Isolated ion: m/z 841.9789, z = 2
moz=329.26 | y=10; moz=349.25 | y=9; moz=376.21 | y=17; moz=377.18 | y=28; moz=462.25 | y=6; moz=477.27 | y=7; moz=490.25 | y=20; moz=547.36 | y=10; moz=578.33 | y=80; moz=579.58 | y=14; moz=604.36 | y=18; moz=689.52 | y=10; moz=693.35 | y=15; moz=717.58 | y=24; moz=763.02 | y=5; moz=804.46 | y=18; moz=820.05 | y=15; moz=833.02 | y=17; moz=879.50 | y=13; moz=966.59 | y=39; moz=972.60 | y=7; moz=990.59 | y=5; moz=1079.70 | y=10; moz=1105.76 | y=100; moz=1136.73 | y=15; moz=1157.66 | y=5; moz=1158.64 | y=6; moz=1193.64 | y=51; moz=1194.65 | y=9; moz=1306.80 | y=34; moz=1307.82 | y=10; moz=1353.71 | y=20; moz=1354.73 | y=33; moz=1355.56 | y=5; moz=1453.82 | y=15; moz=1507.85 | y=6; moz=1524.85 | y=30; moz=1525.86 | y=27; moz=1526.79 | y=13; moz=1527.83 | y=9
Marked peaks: 376.21 y1 +K[TMT6plex], 477.27 y2 +T, 578.33 y3 +T, 693.35 y4 +D, 879.50 y5 +W, 966.59 y6 +S, 1079.70 y7 +L, 1136.73 y8 +G, 1193.64 y9 +G, 1306.80 y10 +I, 377.18 b1 +[TMT6plex]-F, 490.25 b2 +I, 547.36 b3 +G, 604.36 b4 +G, 717.58 b5 +L, 804.46 b6 +S, 990.59 b7 +W, 1105.76 b8 +D, 972.60 b7-H2O, 349.25 a1, 462.25 a2, 689.52 a5, 833.02 p-H2O(2+), 1194.65 y9 isotope
Candidates, best first:
1) [TMT6plex]-FIGGLSWDTTK[TMT6plex], probability 0.99
Modified residues: a TMT 6/10/11-plex tag on the N-terminus and a TMT 6/10/11-plex tag on K11; Theoretical neutral mass: 1681.9445 Da; Intensity explained: 72%; Bonds covered: 10 of 10; Protein's organism: Homo sapiens; Peptide ends: one end was not made by the enzyme

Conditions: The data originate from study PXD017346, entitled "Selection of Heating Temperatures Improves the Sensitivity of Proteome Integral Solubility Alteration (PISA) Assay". The biological source of the sample is Homo sapiens. The sample: material: cell line lysate. Protease used: trypsin. Acquisition details: instrument Orbitrap Fusion, fragmentation CID. MS2 resolution: low (0.5 m/z tolerance).